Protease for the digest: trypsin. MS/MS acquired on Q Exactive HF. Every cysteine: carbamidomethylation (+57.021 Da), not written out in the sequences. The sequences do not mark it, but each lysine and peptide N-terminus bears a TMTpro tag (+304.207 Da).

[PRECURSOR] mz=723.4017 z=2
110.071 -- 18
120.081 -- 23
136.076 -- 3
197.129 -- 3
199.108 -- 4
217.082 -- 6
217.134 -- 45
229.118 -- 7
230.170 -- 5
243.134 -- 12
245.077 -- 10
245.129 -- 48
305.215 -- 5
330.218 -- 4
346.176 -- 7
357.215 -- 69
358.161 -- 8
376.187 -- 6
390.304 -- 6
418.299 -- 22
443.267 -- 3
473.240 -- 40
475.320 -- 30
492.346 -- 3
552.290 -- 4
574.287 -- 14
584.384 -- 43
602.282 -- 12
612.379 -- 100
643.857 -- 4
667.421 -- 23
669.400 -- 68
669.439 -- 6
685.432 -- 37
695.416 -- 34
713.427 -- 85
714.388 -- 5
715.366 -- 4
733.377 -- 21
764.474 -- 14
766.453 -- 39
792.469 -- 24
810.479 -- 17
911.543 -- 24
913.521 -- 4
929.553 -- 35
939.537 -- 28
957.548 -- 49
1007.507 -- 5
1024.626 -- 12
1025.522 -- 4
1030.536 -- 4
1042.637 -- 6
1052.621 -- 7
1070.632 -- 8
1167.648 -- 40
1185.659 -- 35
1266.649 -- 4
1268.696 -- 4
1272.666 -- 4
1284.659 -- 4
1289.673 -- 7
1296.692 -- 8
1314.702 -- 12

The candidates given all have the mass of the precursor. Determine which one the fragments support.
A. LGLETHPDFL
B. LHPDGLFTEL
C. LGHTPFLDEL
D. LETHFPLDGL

It's C: LGHTPFLDEL. b and y ions matched to peaks: 5 for A, 3 for B, 10 for C and 2 for D.

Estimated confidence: almost certain
Fragment assignments: y6 at 733.38; b1 at 418.30; b2 at 475.32; b3 at 612.38; b4 at 713.43; b5 at 810.48; b6 at 957.55; b7 at 1070.63; b8 at 1185.66; b9 at 1314.70; y2-H2O at 243.13; y3-H2O at 358.16; y6-H2O at 715.37; b4-H2O at 695.42; b5-H2O at 792.47; b6-H2O at 939.54; b7-H2O at 1052.62; b8-H2O at 1167.65; b9-H2O at 1296.69; a1 at 390.30; a3 at 584.38; a4 at 685.43; a6 at 929.55; a7 at 1042.64; TP internal at 199.11; DE-CO internal at 217.08; PF-CO internal at 217.13; LD internal at 229.12; DE internal at 245.08; PF internal at 245.13; TPF internal at 346.18; FLD internal at 376.19; PFLD internal at 473.24; PFLDE internal at 602.28; immonium H at 110.07; immonium F at 120.08; cleaved tag at 305.22